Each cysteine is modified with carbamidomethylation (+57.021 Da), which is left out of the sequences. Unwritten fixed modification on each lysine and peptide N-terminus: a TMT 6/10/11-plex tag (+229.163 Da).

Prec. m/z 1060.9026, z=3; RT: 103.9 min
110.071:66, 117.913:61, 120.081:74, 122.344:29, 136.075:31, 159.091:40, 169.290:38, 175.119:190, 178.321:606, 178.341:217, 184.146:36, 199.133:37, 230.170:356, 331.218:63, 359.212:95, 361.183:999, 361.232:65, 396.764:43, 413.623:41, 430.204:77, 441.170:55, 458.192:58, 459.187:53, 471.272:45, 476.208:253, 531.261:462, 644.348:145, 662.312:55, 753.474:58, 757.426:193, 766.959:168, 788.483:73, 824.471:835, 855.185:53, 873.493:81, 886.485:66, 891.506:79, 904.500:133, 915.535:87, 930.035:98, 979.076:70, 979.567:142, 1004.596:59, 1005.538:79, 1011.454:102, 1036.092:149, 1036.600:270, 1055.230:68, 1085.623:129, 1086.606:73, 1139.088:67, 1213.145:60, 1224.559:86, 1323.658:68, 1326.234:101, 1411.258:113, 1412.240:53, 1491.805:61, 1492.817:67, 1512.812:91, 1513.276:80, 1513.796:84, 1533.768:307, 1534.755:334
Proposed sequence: EGDLLFTVAKDPIVNVWYSVN[+0.9840]GER
Estimated confidence: almost certain
Monoisotopic mass: 3179.6909 Da
Share of listed intensity explained: 64%
Backbone bonds with an ion: 15 of 23
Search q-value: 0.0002
Neutral mass: 3179.686 Da
Peak assignments:
110.071:66 n/a, 117.913:61 n/a, 120.081:74 imm(F), 122.344:29 n/a, 136.075:31 imm(Y), 159.091:40 imm(W), 169.290:38 n/a, 175.119:190 y1, 178.321:606 n/a, 178.341:217 n/a, 184.146:36 n/a, 199.133:37 n/a, 230.170:356 cleaved tag, 331.218:63 a1, 359.212:95 b1, 361.183:999 y3, 361.232:65 n/a, 396.764:43 n/a, 413.623:41 n/a, 430.204:77 n/a, 441.170:55 n/a, 458.192:58 y4-H2O, 459.187:53 y4-NH3, 471.272:45 n/a, 476.208:253 y4, 531.261:462 b3, 644.348:145 b4, 662.312:55 y6, 753.474:58 n/a, 757.426:193 b5, 766.959:168 b10²⁺, 788.483:73 n/a, 824.471:835 b11²⁺, 855.185:53 n/a, 873.493:81 n/a, 886.485:66 b6-H2O, 891.506:79 n/a, 904.500:133 b6, 915.535:87 n/a, 930.035:98 n/a, 979.076:70 b14²⁺, 979.567:142 n/a, 1004.596:59 n/a, 1005.538:79 b7, 1011.454:102 y8, 1036.092:149 b15²⁺, 1036.600:270 b15²⁺ M+1, 1055.230:68 p-NH3³⁺, 1085.623:129 b16²⁺, 1086.606:73 b8-H2O, 1139.088:67 y18²⁺, 1213.145:60 n/a, 1224.559:86 y10, 1323.658:68 n/a, 1326.234:101 n/a, 1411.258:113 n/a, 1412.240:53 n/a, 1491.805:61 n/a, 1492.817:67 n/a, 1512.812:91 n/a, 1513.276:80 n/a, 1513.796:84 n/a, 1533.768:307 y13, 1534.755:334 n/a

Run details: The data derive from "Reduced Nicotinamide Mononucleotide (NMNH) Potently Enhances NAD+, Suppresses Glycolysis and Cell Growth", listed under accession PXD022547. The sample comes from Homo sapiens. Protease for the digest: trypsin. The instrument in this experiment was Orbitrap Fusion Lumos; ions were fragmented by HCD.